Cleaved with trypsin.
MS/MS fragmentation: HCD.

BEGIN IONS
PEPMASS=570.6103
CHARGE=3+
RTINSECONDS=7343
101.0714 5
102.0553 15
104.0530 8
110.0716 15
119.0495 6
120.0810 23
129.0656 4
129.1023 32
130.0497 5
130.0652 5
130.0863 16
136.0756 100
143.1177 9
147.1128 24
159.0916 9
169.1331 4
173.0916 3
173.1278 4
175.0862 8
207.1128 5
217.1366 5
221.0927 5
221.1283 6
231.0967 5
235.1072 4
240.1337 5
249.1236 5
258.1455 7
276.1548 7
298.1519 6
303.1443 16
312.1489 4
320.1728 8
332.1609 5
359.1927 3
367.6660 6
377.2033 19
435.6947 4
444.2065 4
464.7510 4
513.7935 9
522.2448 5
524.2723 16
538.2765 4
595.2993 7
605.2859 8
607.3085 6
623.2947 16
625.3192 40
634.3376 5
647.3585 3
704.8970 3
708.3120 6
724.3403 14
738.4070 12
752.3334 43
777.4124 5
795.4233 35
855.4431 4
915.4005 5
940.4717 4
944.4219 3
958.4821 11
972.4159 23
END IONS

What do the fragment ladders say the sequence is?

Precursor: m/z 570.6103; charge: 3+; neutral mass: 1708.809 Da.

y ladder (C-terminus first), start = water + proton (19.018):
y1 147.1128: +128.0950 = K
y2 276.1548: +129.0420 = E
y3 377.2033: +101.0485 = T
y4 524.2723: +147.0690 = F
y5 625.3192: +101.0469 = T
y6 738.4070: +113.0878 = L/I
y7 795.4233: +57.0163 = G
y8 958.4821: +163.0588 = Y
How far from the last y ion to MH+? 751.33 = a stretch that the mass alone does not identify

Starting from a proton (1.007), the b series reads from the N-terminus:
b2 320.1728: +319.1655 = possibly R + Y
b(n) 522.2448: +202.0720 = possibly A + M, or D + S
b(n) 623.2947: +101.0499 = T
b(n) 752.3334: +129.0387 = E
b(n) 915.4005: +163.0671 = Y
b(n) 972.4159: +57.0154 = G

The steps fix [319.1655 Da][202.0720 Da]TEYGLTFTEK, where a mass stands for residues that they leave open. Each L may be isoleucine.

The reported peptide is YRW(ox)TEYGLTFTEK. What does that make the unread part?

319.1655 Da is YR, whose residues add up to 319.164.
202.0720 Da is W(ox), whose residues add up to 202.074.
Calculated mass 1708.810 Da; observed 1708.809 Da.

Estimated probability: 90%
Explained peaks:
m/z 102.0553: imm(E)
m/z 120.0810: imm(F)
m/z 129.1023: y1-H2O
m/z 130.0863: y1-NH3
m/z 136.0756: imm(Y)
m/z 147.1128: y1
m/z 159.0916: imm(W)
m/z 221.0927: internal YG
m/z 221.1283: internal TF-CO
m/z 231.0967: internal TE
m/z 249.1236: internal TF
m/z 258.1455: y2-H2O
m/z 276.1548: y2
m/z 303.1443: b2-NH3
m/z 312.1489: b4++
m/z 320.1728: b2
m/z 359.1927: y3-H2O
m/z 367.6660: b5-H2O++
m/z 377.2033: y3
m/z 522.2448: b3
m/z 524.2723: y4
m/z 595.2993: a4
m/z 605.2859: b4-H2O
m/z 607.3085: y5-H2O
m/z 623.2947: b4
m/z 625.3192: y5
m/z 724.3403: a5
m/z 738.4070: y6
m/z 752.3334: b5
m/z 777.4124: y7-H2O
m/z 795.4233: y7
m/z 915.4005: b6
m/z 940.4717: y8-H2O
m/z 944.4219: a7
m/z 958.4821: y8
m/z 972.4159: b7